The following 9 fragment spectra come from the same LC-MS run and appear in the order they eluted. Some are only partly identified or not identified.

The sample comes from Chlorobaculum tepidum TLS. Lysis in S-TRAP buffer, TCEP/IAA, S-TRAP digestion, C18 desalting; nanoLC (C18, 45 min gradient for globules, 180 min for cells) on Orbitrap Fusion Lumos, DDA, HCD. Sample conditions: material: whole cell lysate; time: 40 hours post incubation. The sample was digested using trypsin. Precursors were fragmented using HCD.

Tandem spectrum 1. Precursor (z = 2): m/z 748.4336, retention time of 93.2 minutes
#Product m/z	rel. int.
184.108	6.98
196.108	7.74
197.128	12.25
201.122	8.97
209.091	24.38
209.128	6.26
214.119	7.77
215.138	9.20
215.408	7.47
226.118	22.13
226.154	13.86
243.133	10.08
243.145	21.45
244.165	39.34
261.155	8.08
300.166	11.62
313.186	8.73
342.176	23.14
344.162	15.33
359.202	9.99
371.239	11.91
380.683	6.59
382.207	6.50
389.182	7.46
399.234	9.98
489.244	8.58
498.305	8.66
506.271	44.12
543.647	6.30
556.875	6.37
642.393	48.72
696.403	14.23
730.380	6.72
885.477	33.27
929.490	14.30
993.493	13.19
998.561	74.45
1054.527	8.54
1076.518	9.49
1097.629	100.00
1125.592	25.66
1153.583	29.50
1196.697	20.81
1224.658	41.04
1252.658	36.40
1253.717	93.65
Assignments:
642.393 y6
885.477 y8
998.561 y9
1097.629 y10
1196.697 y11
1253.717 y12
243.145 b2
300.166 b3
399.234 b4
498.305 b5
226.118 b2-NH3
382.207 b4-NH3
371.239 a4
201.122 internal-SI
Proposed peptide: NKGVVLNEPSIVAR, highly likely
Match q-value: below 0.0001; From protein: Cell shape-determining protein MreB (mreB-1, Q8KEY5); Measured neutral mass: 1494.853 Da

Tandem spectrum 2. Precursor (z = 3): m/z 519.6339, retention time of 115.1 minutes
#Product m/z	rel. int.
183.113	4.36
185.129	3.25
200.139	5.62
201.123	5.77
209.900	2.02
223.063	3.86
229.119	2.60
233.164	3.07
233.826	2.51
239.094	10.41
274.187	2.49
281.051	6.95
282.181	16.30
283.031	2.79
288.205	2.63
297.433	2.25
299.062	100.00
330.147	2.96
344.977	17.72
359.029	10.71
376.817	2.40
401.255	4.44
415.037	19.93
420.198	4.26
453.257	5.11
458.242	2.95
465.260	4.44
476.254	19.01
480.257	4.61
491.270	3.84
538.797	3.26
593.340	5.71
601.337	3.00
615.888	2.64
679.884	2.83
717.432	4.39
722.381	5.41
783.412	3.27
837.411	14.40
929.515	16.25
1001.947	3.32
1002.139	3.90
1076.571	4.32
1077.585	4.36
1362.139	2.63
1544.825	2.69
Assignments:
476.254 y4
717.432 y6
929.515 y8
465.260 y8 2+
1076.571 y9
538.797 y9 2+
453.257 y12 3+
200.139 b2
458.242 y4-H2O
183.113 b2-NH3
Proposed peptide: AKPAIFPDLKPTMK, highly likely
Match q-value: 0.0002; From protein: Helix-turn-helix protein, CopG family (CT0820, Q8KE70); Measured neutral mass: 1555.880 Da

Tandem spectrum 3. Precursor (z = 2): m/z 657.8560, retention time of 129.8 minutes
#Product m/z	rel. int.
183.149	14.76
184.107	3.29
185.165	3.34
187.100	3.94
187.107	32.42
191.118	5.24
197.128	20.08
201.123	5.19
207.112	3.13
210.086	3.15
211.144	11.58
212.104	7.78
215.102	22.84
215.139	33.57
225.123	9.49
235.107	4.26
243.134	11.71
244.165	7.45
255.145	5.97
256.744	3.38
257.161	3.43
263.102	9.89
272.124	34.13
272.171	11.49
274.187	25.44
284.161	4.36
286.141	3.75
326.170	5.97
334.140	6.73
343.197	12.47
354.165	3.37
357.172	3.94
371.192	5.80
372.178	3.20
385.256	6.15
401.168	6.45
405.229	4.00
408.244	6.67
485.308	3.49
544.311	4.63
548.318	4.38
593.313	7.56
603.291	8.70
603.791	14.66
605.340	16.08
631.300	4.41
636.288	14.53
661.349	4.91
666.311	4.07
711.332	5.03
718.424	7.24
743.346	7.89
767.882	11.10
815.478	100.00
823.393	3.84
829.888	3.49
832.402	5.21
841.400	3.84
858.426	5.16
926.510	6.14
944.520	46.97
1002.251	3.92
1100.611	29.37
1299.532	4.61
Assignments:
272.171 y2
385.256 y3
548.318 y4
605.340 y5
718.424 y6
815.478 y7
408.244 y7 2+
944.520 y8
1100.611 y10
215.102 b2
272.124 b3
371.192 b4
255.145 y2-NH3
926.510 y8-H2O
187.107 a2
343.197 a4
183.149 internal-PL-CO
211.144 internal-PL
286.141 internal-GVE
326.170 internal-VEP
544.311 internal-PLGYL
Proposed peptide: DVGVEPLGYLPR, almost certain
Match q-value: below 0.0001; From protein: Cobyrinate a,c-diamide synthase (cbiA-1, Q8KDW5); Measured neutral mass: 1313.697 Da

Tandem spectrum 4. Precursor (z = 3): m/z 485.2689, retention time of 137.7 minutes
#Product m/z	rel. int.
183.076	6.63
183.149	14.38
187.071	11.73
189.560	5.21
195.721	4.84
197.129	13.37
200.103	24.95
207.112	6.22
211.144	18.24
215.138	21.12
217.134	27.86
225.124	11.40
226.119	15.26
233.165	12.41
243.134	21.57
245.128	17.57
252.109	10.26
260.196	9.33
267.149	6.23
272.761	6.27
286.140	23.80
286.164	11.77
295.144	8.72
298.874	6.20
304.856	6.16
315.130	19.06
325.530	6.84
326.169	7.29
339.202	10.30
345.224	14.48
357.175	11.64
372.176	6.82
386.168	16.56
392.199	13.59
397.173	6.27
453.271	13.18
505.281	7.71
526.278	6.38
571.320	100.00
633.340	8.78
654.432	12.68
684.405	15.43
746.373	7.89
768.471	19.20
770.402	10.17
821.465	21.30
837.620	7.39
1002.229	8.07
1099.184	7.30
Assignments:
526.278 y4
770.402 y6
571.320 b6
286.164 b6 2+
684.405 b7
Proposed peptide: ATGNKVLFPGFFR, more likely than not
Measured neutral mass: 1452.785 Da

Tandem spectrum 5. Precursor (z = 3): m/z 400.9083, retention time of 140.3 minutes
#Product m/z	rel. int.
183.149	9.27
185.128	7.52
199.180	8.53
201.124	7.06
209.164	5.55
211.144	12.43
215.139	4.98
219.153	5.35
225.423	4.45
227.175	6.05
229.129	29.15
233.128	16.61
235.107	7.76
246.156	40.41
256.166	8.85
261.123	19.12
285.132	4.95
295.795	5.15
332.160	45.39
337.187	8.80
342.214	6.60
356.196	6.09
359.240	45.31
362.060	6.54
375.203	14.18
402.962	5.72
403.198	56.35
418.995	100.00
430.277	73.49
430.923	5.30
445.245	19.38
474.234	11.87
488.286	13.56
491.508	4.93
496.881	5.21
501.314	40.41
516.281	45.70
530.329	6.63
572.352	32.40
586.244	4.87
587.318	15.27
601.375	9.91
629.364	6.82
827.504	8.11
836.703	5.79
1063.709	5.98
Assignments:
246.156 y2
359.240 y3
430.277 y4
501.314 y5
572.352 y6
827.504 y9
211.144 b2
445.245 b4
516.281 b5
629.364 b6
229.129 y2-NH3
342.214 y3-NH3
356.196 b3-H2O
183.149 a2
488.286 a5
601.375 a6
185.128 internal-AI
233.128 internal-PY-CO
235.107 internal-YA
256.166 internal-AAI
261.123 internal-PY
332.160 internal-PYA
403.198 internal-PYAA
587.318 internal-PYAAIA
Proposed peptide: IPYAAIAAAIAR, almost certain
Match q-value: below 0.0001; From protein: CRISPR-associated protein, CT1973 family (CT1973, Q8KB25); Measured neutral mass: 1199.703 Da

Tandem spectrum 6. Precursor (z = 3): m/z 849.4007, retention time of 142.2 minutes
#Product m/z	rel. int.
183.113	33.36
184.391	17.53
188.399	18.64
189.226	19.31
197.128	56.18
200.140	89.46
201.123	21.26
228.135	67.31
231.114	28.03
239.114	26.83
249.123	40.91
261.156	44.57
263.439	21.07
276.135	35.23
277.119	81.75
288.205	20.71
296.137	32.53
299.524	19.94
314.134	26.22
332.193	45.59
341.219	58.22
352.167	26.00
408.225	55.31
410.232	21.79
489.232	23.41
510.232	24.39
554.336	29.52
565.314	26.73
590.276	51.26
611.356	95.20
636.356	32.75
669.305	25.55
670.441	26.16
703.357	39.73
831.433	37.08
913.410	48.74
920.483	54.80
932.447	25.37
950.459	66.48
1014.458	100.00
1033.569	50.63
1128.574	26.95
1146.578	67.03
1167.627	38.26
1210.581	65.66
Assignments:
332.193 y3
913.410 y8
1014.458 y9
1210.581 y11
228.135 b2
341.219 b3
950.459 y9-CH4SO
1146.578 y11-CH4SO
200.140 a2
276.135 internal-FAG
Proposed peptide: NLLFAGNSNFEEPVTGTM(+15.99)EFGQK, highly likely
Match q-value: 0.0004; From protein: Alpha-amylase family protein (CT0977, Q8KDR8); Measured neutral mass: 2545.180 Da

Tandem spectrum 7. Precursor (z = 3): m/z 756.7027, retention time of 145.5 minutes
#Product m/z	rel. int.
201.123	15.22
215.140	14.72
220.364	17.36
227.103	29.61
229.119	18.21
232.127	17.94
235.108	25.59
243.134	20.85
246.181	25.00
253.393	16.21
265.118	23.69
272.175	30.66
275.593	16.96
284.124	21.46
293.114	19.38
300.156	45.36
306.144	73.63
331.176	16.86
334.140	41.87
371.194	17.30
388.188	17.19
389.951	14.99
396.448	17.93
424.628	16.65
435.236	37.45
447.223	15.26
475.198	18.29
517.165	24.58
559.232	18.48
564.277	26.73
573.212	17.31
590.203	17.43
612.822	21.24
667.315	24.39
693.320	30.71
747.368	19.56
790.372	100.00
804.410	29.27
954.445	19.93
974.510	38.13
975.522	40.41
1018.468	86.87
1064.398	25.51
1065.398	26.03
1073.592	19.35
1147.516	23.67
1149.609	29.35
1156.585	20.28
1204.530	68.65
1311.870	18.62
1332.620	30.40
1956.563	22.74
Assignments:
435.236 y3
564.277 y4
693.320 y5
790.372 y6
1018.468 y8
1147.516 y9
1204.530 y10
1332.620 y11
306.144 b3
284.124 internal-GEP
300.156 internal-AID
334.140 internal-DAF
371.194 internal-AIDA
447.223 internal-IDAF
Proposed peptide: AAYAIDAFLKGEPMPEEPYR, highly likely
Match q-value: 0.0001; Measured neutral mass: 2267.086 Da

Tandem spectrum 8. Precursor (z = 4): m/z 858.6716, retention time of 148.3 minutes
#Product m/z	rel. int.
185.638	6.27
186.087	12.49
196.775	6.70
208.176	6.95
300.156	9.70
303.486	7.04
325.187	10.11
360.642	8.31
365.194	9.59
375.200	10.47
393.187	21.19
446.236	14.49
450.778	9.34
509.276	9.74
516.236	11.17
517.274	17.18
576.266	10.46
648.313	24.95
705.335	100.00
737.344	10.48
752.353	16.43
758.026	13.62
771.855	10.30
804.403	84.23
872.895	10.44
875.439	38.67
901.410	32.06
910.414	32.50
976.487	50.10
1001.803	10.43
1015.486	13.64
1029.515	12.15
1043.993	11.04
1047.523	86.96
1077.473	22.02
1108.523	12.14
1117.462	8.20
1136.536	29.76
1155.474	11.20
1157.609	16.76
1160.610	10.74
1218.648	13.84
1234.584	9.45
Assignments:
375.200 y3
446.236 y4
517.274 y5
648.313 y6
705.335 y7
804.403 y8
875.439 y9
976.487 y10
1047.523 y11
1160.610 y12
393.187 b4
1077.473 b10
910.414 b18 2+
1015.486 b20 2+
1043.993 b21 2+
1136.536 b23 2+
758.026 b23 3+
1029.515 y11-H2O
771.855 b15-H2O 2+
872.895 b17-H2O 2+
901.410 b18-H2O 2+
365.194 a4
186.087 internal-GQ
325.187 internal-GPLG
Proposed peptide: TPGHPEYGHTPGVETTTGPLGQGIATAVGMAAAER, highly likely
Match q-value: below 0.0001; From protein: Transketolase (tkt, Q8KBB9); Measured neutral mass: 3430.657 Da

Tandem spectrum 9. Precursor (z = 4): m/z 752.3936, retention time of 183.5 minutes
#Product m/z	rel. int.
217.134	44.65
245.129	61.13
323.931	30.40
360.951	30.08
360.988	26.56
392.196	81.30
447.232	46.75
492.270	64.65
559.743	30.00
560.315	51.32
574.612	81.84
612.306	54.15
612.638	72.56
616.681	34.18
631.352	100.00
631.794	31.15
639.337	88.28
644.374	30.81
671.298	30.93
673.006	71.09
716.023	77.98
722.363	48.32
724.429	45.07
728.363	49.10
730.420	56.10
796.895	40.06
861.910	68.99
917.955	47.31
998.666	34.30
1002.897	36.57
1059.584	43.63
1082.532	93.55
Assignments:
447.232 y4
560.315 y5
631.352 y6
730.420 y7
1059.584 y10
728.363 b13 2+
796.895 b14 2+
574.612 b15 3+
917.955 b16 2+
612.306 b16 3+
1082.532 b19 2+
612.638 b16 3+ M+1
Proposed peptide: IRDDVATEADRVNHEILSEIVALASNR, highly likely
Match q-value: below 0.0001; From protein: Uncharacterized protein (CT0528, Q8KF04); Measured neutral mass: 3005.545 Da